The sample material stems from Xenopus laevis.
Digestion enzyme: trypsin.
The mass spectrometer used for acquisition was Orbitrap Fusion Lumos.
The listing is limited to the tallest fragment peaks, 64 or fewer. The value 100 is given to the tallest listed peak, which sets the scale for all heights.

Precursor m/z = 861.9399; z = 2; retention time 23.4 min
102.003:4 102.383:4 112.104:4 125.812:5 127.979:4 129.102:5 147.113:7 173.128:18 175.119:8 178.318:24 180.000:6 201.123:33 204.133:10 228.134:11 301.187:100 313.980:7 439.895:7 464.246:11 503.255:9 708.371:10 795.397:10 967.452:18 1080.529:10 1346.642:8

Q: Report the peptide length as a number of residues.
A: Residues: 16.

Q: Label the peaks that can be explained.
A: 129.102 [y1-H2O], 147.113 [y1], 173.128 [a2], 201.123 [b2], 204.133 [y2], 228.134 [internal-LN], 301.187 [y3], 464.246 [y4], 708.371 [y6], 795.397 [y7], 967.452 [y9], 1080.529 [y10]

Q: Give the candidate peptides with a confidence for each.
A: SILNSQLGDSPFYPGK, 0.99

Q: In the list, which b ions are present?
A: b2.

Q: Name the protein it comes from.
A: Nuclear pore complex protein Nup153 (nup153.S, A0A1L8FSD4), residues 255 to 270.